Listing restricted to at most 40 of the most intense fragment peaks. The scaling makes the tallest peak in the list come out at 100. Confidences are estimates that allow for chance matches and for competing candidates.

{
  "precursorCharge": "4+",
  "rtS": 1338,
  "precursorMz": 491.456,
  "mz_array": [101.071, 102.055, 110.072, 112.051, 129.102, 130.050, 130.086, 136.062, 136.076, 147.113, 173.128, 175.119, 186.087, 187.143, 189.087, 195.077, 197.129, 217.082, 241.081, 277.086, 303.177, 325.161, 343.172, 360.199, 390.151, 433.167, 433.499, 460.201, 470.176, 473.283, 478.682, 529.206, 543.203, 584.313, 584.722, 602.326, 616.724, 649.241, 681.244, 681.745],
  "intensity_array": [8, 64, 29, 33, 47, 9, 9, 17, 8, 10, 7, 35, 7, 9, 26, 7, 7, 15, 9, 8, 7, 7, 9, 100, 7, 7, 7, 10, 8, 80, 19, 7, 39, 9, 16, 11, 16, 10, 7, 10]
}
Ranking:
#1 SEKDEHDDEM[+15.9949]EELGQR | firm, 99%
Modified residues: oxidation on M10 | Theoretical neutral mass: 1961.7909 Da | Share of listed intensity explained: 68% | Bonds covered: 10 of 15 | Species: Drosophila melanogaster | Measured neutral mass: 1961.795 Da | Residues the ladder does not order: S1-E2, K3-D4, E5-D8
Assignments: {"101.071": "immonium Q", "102.055": "immonium E", "110.072": "immonium H", "175.119": "y1", "186.087": "int GQ", "189.087": "a2", "217.082": "b2", "277.086": "int EM[+15.9949]", "303.177": "y2", "343.172": "y3-NH3", "360.199": "y3", "460.201": "b4", "473.283": "y4", "478.682": "b8++", "543.203": "b9++", "584.313": "y5-H2O", "602.326": "y5", "616.724": "b10++", "681.244": "b11++", "681.745": "b11++ iso1"}

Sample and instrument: In terms of species, the sample is from Drosophila melanogaster. Peptides were generated by digestion with trypsin. Instrument: Q Exactive, HCD.